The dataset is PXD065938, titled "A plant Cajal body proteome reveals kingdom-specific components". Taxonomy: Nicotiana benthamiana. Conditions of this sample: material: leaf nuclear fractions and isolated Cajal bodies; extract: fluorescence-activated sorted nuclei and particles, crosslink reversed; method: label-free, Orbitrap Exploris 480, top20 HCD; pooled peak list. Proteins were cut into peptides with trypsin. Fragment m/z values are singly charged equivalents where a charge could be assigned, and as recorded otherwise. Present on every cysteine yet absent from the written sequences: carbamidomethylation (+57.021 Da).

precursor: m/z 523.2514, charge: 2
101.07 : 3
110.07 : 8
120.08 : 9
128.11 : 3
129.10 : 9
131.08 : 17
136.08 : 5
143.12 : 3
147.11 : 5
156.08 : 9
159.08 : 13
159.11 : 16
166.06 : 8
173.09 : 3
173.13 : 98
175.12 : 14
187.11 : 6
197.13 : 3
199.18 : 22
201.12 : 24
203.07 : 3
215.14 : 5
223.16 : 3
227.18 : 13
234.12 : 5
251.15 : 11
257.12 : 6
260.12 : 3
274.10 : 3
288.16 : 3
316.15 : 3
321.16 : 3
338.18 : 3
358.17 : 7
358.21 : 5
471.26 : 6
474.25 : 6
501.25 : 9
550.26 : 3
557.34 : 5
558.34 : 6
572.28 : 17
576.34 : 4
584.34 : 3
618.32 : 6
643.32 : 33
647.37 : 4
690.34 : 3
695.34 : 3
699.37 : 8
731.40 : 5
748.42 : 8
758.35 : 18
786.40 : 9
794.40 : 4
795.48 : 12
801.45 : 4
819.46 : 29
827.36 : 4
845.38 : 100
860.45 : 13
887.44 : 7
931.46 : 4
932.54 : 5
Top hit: SLSDAAYYR, 0.99
Calculated monoisotopic mass: 1044.4876 Da
Precursor error: +0.6 ppm
Backbone bonds with an ion: 7 of 8
Neutral mass: 1044.488 Da
What each peak is:
136.08: immonium Y
173.13: a2
175.12: y1
201.12: b2
203.07: internal SD
274.10: internal SDA
288.16: b3
316.15: internal LSD
321.16: y2-NH3
338.18: y2
501.25: y3
572.28: y4
643.32: y5
758.35: y6
827.36: y7-H2O
845.38: y7